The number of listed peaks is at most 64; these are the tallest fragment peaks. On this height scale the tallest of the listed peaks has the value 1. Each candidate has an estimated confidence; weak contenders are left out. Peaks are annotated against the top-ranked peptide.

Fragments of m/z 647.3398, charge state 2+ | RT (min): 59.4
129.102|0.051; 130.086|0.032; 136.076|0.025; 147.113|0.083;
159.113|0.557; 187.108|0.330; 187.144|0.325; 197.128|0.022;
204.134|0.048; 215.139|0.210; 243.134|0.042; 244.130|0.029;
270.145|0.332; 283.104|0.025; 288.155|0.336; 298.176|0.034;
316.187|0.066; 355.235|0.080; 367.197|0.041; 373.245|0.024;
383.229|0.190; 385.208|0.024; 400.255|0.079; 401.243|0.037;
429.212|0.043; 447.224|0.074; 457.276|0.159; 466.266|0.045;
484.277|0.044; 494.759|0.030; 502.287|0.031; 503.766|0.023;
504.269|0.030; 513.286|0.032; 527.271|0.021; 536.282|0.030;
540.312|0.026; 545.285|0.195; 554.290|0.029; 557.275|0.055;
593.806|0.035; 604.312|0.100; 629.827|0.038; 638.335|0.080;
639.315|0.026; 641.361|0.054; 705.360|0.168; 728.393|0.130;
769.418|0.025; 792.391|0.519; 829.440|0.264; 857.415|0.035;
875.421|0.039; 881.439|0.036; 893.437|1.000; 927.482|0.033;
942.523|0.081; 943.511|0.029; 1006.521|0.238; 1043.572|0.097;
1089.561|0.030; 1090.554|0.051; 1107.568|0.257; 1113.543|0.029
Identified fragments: 147.113 y1; 400.255 y4; 457.276 y5; 604.312 y6; 705.360 y7; 792.391 y8; 893.437 y9; 447.224 y9^2+; 1006.521 y10; 503.766 y10^2+; 1107.568 y11; 554.290 y11^2+; 187.108 b2; 288.155 b3; 401.243 b4; 502.287 b5; 129.102 y1-H2O; 130.086 y1-NH3; 540.312 y6-CH4SO; 641.361 y7-CH4SO; 728.393 y8-CH4SO; 829.440 y9-CH4SO; 875.421 y9-H2O; 942.523 y10-CH4SO; 494.759 y10-H2O^2+; 1043.572 y11-CH4SO; 1089.561 y11-H2O; 1090.554 y11-NH3; 545.285 y11-H2O^2+; 270.145 b3-H2O; 383.229 b4-H2O; 484.277 b5-H2O; 927.482 b10-CH4SO; 159.113 a2; 373.245 a4; 638.335 p-H2O^2+; 187.144 internal TL-CO; 197.128 internal TL-H2O; 215.139 internal TL; 298.176 internal TLT-H2O; 316.187 internal TLT
Best hit: SVTLTSTM(ox)GPGVK
Match probability: 99%
Could also be: nothing close
PTMs: oxidation on M8 | Formula: C54H96N14O20S | Theoretical neutral mass: 1292.6646 Da | Share of listed intensity explained: 89% | Backbone bonds with an ion: 9 of 12 | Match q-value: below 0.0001 | Protein's organism: [Clostridium] asparagiforme

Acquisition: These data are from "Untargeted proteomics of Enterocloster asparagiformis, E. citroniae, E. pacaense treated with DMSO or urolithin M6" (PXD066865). Conditions of this sample: material: cell lysate; treatment: vehicle (DMSO); time: 4 h. Digested with trypsin. Acquisition instrument: Orbitrap Fusion.